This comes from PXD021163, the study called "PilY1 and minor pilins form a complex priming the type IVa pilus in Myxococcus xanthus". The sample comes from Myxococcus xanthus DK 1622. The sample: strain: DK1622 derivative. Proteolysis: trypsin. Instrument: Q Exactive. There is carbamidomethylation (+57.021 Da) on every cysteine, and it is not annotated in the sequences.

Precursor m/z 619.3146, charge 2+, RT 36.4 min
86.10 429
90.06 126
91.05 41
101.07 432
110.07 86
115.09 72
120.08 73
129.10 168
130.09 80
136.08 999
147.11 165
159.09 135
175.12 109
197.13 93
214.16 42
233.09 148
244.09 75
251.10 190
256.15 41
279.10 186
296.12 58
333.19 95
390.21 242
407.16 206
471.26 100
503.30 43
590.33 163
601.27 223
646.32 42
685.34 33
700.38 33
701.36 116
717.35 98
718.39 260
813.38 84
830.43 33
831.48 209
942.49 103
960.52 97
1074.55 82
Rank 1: YDQIQSLGWK (99%)
Modified residues: none
Calculated mass: 1236.6139 Da
Precursor mass error: +0.6 ppm
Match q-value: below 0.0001
Taxon: Myxococcus xanthus
Precursor neutral mass: 1236.615 Da
Order taken from the database: none
Labelled peaks:
  86.10 imm(L/I)
  101.07 imm(Q)
  129.10 y1-H2O
  130.09 y1-NH3
  136.08 imm(Y)
  147.11 y1
  159.09 imm(W)
  244.09 DQ internal
  251.10 a2
  279.10 b2
  333.19 y2
  390.21 y3
  407.16 b3
  471.26 y8-H2O++
  503.30 y4
  590.33 y5
  700.38 y6-H2O
  701.36 y6-NH3
  718.39 y6
  831.48 y7
  942.49 y8-NH3
  1074.55 y9